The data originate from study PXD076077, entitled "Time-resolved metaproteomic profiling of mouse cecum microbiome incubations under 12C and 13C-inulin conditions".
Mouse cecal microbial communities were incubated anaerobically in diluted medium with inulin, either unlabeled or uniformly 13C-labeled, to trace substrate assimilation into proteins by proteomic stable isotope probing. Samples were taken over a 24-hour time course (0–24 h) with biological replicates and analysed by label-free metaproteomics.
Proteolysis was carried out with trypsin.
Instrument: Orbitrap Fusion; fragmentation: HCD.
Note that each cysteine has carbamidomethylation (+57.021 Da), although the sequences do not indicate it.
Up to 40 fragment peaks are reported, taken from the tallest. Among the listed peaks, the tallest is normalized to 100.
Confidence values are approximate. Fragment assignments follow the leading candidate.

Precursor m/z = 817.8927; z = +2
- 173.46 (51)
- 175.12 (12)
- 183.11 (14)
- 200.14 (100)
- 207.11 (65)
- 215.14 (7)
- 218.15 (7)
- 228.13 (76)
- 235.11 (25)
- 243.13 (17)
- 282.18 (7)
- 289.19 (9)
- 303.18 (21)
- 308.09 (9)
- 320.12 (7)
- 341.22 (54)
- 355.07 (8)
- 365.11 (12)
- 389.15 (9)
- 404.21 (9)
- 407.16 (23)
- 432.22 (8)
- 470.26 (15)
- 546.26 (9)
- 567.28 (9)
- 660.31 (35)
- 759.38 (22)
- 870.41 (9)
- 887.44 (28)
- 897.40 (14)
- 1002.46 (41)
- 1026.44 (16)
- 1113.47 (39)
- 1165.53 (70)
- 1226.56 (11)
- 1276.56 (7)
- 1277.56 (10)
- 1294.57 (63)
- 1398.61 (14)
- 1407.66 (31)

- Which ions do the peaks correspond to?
  y(1) 175.12, a(2) 200.14, internal LE-28 215.14, b(2) 228.13, internal LE 243.13, y(2) 303.18, b(3) 341.22, internal YDQ 407.16, y(3) 432.22, b(4) 470.26, y(4) 546.26, y(5) 660.31, y(6) 759.38, y(7)-17 870.41, y(7) 887.44, y(8) 1002.46, y(9) 1165.53, y(10)-18 1276.56, y(10)-18+i 1277.56, y(10) 1294.57, y(11) 1407.66

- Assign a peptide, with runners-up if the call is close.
  - NLLEYDQVNNEQR, 99%